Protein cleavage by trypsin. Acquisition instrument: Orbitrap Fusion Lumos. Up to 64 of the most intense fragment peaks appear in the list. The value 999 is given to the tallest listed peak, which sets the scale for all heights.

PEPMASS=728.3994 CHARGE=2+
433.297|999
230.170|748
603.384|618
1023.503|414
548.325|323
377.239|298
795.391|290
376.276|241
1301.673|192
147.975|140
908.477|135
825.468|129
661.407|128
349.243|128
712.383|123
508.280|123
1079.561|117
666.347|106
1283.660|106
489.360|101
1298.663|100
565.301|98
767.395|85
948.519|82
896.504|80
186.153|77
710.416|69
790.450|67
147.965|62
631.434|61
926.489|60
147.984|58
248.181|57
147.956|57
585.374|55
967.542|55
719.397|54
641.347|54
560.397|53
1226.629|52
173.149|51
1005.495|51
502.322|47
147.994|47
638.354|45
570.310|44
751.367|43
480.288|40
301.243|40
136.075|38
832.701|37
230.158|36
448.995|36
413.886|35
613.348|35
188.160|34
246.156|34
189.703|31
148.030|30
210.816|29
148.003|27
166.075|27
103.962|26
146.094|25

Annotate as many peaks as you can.
y1 = 376.28 | y2 = 433.30 | y3 = 548.33 | y4 = 661.41 | y5 = 790.45 | y7 = 948.52 | y8 = 1079.56 | b1 = 377.24 | b2 = 508.28 | b3 = 565.30 | b4 = 666.35 | b5 = 795.39 | b6 = 908.48 | b7 = 1023.50 | b7-H2O = 1005.50 | a1 = 349.24 | a2 = 480.29 | a4 = 638.35 | a5 = 767.40 | precursor-H2O(2+) = 719.40 | whole tag = 230.17

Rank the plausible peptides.
(tmt)-FMGTELN(deam)GK(tmt), 0.99

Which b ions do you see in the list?
b1, b2, b3, b4, b5, b6 and b7.

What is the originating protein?
D-3-phosphoglycerate dehydrogenase (LOC119863969, A0A8I3MV74), residues 138 to 146; the same sequence is also encoded elsewhere (other genes: 4).

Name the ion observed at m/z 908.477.
m/z 908.477: b6, the first 6 residues (FMGTEL), charge 1+.